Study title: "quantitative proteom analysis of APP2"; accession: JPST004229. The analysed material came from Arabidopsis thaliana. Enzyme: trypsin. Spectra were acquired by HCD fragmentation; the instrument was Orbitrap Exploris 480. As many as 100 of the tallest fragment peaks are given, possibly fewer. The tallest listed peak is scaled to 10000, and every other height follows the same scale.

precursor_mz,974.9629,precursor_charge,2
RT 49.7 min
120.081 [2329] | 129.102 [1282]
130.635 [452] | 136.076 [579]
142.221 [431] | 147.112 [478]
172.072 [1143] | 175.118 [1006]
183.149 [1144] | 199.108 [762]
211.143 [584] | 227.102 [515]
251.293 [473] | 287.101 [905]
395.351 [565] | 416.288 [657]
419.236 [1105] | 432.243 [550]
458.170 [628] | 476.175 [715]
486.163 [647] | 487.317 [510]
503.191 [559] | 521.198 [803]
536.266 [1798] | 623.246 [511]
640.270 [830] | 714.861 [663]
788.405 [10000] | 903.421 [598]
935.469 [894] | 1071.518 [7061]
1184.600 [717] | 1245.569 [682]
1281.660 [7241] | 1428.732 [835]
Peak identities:
m/z 120.08: imm F
m/z 172.07: int(NG)
m/z 175.12: y1
m/z 183.15: int(PL-CO)
m/z 211.14: int(PL)
m/z 419.24: y3
m/z 503.19: b5-H2O
m/z 521.20: b5
m/z 536.27: y10++
m/z 714.86: y13++
m/z 788.41: y7
m/z 903.42: y8
m/z 1071.52: y10
m/z 1184.60: y11
m/z 1281.66: y12
m/z 1428.73: y13
Proposed peptide: FSNGDFPLPADPNSAPFR
Estimated confidence: 90%
Not ruled out: n/a
Mods: none
Calculated mass: 1947.9115 Da
Share of listed intensity explained: 74%
Cleavages seen: 8 of 17
Protein's organism: Arabidopsis thaliana